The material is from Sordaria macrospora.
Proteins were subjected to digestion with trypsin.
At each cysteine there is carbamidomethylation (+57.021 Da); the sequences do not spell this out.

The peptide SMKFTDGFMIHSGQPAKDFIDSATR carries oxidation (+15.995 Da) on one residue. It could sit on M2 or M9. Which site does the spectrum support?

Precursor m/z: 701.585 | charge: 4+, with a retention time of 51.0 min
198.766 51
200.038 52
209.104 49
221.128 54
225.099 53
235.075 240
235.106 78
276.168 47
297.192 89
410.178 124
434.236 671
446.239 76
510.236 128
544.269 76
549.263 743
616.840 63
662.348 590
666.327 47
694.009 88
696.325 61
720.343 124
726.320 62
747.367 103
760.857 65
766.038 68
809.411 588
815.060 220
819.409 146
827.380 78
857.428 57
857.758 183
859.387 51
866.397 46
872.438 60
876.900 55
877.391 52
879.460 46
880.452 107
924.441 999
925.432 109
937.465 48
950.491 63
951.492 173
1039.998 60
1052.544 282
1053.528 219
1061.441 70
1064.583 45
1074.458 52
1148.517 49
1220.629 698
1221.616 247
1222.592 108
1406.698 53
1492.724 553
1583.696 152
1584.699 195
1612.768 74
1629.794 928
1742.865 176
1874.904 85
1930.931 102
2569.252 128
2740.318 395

The site is M2, and the peptide is written SM[+15.9949]KFTDGFMIHSGQPAKDFIDSATR. Modification at M2 explains b2 at 235.075, b4 at 510.236 and y23 at 2569.252; modification at M9 does not.

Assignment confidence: firm
Peak annotations:
| m/z | ion |
|---|---|
| 924.441 | y8 |
| 1629.794 | y15 |
| 549.263 | y5 |
| 1220.629 | y11 |
| 434.236 | y4 |
| 662.348 | y6 |
| 809.411 | y7 |
| 1492.724 | y14 |
| 1052.544 | y9 |
| 235.075 | b2 |
| 1584.699 | b14 isotope |
| 1742.865 | y16 |
| 1583.696 | b14 |
| 2569.252 | y23 |
| 510.236 | b4 |
| 410.178 | int. HSGQ |
| 297.192 | int. PAK |
| 446.239 | b4-CH4SO |
| 1612.768 | y15-NH3 |
| 1061.441 | b9 |
| 726.320 | b6 |
| 225.099 | int. HS |
| 937.465 | y17++ |
| 276.168 | y2 |
| 666.327 | y12-NH3++ |